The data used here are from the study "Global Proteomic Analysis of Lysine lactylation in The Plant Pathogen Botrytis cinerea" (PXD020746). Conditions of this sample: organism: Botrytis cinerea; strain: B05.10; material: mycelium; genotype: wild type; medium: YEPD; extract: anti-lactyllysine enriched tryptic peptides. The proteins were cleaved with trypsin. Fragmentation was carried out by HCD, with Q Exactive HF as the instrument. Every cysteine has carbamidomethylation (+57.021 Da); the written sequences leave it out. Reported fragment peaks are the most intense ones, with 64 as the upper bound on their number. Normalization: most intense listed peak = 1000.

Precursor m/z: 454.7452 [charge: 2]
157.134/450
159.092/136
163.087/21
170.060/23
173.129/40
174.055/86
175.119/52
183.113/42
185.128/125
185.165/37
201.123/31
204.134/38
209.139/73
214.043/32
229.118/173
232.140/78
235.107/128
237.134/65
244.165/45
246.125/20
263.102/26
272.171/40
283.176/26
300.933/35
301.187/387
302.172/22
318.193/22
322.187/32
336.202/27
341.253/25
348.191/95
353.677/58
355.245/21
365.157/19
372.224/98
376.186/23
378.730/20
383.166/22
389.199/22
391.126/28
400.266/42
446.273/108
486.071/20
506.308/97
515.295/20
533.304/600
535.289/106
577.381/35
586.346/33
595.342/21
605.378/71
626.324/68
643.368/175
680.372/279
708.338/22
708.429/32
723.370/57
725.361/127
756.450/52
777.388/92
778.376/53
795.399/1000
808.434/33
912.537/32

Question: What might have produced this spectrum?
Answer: LDFSK(+86.04)GR - strong, 90%

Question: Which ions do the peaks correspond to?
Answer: 175.119 [y1], 232.140 [y2], 446.273 [y3], 533.304 [y4], 680.372 [y5], 795.399 [y6], 229.118 [b2], 376.186 [b3], 515.295 [y4-H2O], 777.388 [y6-H2O], 778.376 [y6-NH3], 389.199 [y6-H2O++], 201.123 [a2], 348.191 [a3], 235.107 [int FS], 263.102 [int DF], 302.172 [int SK(+86.04)]

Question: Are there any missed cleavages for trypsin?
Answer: Missed sites: 0.

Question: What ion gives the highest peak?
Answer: mz=795.399; ion=y6; description=the last 6 residues (DFSKGR), charge 1+

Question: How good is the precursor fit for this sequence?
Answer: Taking 454.7454 as the calculated m/z, the error equals -0.5 ppm.

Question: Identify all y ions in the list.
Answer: y1, y2, y3, y4, y5 and y6.